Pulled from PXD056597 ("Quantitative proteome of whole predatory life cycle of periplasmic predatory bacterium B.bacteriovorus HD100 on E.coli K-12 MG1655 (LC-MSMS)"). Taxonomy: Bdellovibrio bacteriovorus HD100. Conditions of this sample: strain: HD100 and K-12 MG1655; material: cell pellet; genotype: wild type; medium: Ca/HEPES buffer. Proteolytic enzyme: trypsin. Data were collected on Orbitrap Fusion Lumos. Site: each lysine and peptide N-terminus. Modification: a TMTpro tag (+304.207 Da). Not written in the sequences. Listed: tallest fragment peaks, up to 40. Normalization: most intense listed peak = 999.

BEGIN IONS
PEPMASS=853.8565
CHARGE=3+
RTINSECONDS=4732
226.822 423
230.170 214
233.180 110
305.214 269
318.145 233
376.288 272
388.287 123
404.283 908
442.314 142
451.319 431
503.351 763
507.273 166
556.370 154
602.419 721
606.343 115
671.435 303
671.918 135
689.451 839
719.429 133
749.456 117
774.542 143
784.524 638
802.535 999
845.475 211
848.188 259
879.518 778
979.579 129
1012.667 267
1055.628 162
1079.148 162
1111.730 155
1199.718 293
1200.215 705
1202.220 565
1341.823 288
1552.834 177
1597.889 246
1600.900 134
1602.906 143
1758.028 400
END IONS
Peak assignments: whole tag 305.214; int PYG 318.145; a1 376.288; b1 404.283; y2(2+) 442.314; y1 451.319; b2 503.351; y4(2+) 556.370; b3 602.419; b4-H2O 671.435; b4 689.451; y14(3+) 719.429; y8(2+) 749.456; a5 774.542; b5-H2O 784.524; b5 802.535; prec-NH3(3+) 848.188; y10(2+) 879.518; y12(2+) 979.579; y3 1012.667; y4 1111.730; y6 1341.823; y10 1758.028
Top hit: VVVSLPYGVTEVEKK
How sure: 99%
Modifications: only the fixed ones
Molecular formula: C100[13C]21H202N20[15N]6O32
Calculated monoisotopic mass: 2558.5505 Da
Intensity explained: 70%
Order not fixed by the main ion series: P6-Y7, G8-V9, T10-E11